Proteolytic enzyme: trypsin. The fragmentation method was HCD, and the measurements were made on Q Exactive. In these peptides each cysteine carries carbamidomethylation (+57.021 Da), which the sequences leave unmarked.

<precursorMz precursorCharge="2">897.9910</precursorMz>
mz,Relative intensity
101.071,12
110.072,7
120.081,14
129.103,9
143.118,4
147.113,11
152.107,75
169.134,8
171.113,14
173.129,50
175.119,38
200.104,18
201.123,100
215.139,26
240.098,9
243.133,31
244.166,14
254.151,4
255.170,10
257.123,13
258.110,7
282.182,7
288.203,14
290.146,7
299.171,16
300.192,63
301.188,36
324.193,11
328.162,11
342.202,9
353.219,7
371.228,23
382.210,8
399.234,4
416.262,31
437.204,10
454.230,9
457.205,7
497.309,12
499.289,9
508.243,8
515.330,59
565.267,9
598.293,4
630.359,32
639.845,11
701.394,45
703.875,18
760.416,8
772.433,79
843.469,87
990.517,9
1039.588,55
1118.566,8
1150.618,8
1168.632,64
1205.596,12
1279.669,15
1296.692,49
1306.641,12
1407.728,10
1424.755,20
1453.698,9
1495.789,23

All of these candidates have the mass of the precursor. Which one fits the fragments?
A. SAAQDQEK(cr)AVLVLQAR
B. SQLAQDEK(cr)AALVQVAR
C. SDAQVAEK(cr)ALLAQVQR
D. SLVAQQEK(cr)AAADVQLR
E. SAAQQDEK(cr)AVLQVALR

D, namely SLVAQQEK(cr)AAADVQLR. Number of matched b and y ions: 1 for A, 1 for B, 1 for C, 17 for D and 2 for E.

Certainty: very strong
Marked peaks:
101.071 → immonium Q
143.118 → internal VA-CO
171.113 → internal VA
173.129 → a2
175.119 → y1
200.104 → internal AQ
201.123 → b2
240.098 → internal QE-H2O
257.123 → internal QQ
258.110 → internal QE
282.182 → b3-H2O
288.203 → y2
299.171 → internal VAQ
300.192 → b3
328.162 → internal AQQ
353.219 → b4-H2O
371.228 → b4
399.234 → y3-NH3
416.262 → y3
454.230 → internal QEK(cr)
457.205 → internal AQQE
499.289 → b5
515.330 → y4
630.359 → y5
639.845 → y11-H2O 2+
701.394 → y6
703.875 → y12-H2O 2+
772.433 → y7
843.469 → y8
1039.588 → y9
1150.618 → y10-H2O
1168.632 → y10
1279.669 → y11-NH3
1296.692 → y11
1407.728 → y12-NH3
1424.755 → y12
1495.789 → y13